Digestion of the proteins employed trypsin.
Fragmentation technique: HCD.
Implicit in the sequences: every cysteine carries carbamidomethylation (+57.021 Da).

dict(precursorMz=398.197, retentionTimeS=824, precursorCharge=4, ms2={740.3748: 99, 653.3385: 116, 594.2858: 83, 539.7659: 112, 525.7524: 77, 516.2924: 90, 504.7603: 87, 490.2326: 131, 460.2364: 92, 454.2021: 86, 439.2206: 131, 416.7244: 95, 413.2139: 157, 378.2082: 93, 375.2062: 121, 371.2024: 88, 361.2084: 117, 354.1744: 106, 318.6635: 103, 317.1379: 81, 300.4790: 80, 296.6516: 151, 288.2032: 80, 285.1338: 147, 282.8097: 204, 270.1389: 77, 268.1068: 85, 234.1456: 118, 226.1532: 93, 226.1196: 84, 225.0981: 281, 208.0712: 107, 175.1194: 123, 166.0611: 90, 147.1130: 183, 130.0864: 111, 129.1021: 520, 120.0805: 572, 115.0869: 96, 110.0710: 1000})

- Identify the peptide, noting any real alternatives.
  FHNLNSHSHNNLR
Est. probability: 99%

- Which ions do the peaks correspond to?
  {"immonium H": 110.07, "immonium F": 120.08, "y1": 175.12, "int SH": 225.10, "b2": 285.13, "y2": 288.20, "y5-17^2+": 318.66, "y7^2+": 439.22, "y4": 516.29, "y9^2+": 539.77, "y5": 653.34, "y6": 740.37}

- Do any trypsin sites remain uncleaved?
  None present.

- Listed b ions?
  b2.

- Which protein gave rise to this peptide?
  Opioid growth factor receptor (Ogfr, Q99PG2, Mus musculus), residues 190 to 202.

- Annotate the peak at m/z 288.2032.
  Ion: y2. m/z: 288.2032. Corresponds to the last 2 residues (LR), charge 1+.